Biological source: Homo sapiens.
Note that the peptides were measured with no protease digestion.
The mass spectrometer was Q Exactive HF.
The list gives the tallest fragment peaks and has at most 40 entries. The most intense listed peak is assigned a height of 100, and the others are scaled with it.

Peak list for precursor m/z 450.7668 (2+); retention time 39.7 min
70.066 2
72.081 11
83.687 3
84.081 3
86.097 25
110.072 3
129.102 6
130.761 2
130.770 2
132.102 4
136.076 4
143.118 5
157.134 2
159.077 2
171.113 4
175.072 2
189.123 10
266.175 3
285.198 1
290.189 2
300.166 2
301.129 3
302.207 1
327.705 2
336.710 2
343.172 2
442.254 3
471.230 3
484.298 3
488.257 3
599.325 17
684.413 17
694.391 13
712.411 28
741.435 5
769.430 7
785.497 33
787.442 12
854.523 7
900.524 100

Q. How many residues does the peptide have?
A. It has 8 residues.

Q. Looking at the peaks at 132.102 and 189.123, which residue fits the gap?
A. That is a gap of 57.021, so it matches glycine (G) (residue mass 57.021).

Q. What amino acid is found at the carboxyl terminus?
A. L/I (leucine or isoleucine).

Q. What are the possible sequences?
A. DARQKIGL
Assignment confidence: very strong, 99%

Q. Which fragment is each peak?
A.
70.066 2 ?
72.081 11 ?
83.687 3 ?
84.081 3 K-NH3 immonium
86.097 25 L/I immonium
110.072 3 ?
129.102 6 ?
130.761 2 ?
130.770 2 ?
132.102 4 y1
136.076 4 ?
143.118 5 ?
157.134 2 ?
159.077 2 a2
171.113 4 y2-H2O
175.072 2 ?
189.123 10 y2
266.175 3 ?
285.198 1 ?
290.189 2 ?
300.166 2 b5^2
301.129 3 ?
302.207 1 y3
327.705 2 ?
336.710 2 ?
343.172 2 b3
442.254 3 precursor-NH3^2
471.230 3 b4
484.298 3 internal ARQK
488.257 3 ?
599.325 17 b5
684.413 17 a6
694.391 13 b6-H2O
712.411 28 b6
741.435 5 a7
769.430 7 b7
785.497 33 y7
787.442 12 ?
854.523 7 ?
900.524 100 precursor

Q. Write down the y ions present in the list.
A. y1, y2, y3 and y7.